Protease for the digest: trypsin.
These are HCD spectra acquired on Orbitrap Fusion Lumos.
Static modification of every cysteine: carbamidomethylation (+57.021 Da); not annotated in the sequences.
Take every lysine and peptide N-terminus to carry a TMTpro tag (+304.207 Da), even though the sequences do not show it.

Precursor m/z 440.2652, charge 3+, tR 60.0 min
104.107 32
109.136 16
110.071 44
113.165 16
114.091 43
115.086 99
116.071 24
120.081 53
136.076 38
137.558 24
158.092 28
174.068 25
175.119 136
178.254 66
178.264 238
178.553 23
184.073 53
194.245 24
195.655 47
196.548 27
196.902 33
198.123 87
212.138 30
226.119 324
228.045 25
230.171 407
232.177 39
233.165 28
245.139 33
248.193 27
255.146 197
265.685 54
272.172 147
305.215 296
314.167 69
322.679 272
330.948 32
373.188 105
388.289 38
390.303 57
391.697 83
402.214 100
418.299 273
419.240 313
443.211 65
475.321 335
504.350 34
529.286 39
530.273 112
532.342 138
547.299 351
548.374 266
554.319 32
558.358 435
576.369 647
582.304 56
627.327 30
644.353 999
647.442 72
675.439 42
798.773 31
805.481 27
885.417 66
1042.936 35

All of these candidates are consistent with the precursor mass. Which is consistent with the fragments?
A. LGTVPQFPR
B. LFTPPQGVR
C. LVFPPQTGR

Answer: A
Series b and y, matched ions: 10 for A, 2 for B and 2 for C.

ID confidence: very strong
Ions assigned:
m/z 644.353: y5
m/z 576.369: b3
m/z 558.358: b3-H2O
m/z 547.299: y4
m/z 475.321: b2
m/z 226.119: internal PQ
m/z 419.240: y3
m/z 305.215: cleaved tag
m/z 418.299: b1
m/z 322.679: y5++
m/z 548.374: a3
m/z 255.146: y2-NH3
m/z 272.172: y2
m/z 175.119: y1
m/z 530.273: y4-NH3
m/z 373.188: internal PQF
m/z 402.214: y3-NH3
m/z 198.123: internal PQ-CO
m/z 647.442: a4
m/z 314.167: y5-NH3++
m/z 390.303: a1
m/z 120.081: imm(F)
m/z 675.439: b4
m/z 529.286: y4-H2O
m/z 627.327: y5-NH3
m/z 158.092: y1-NH3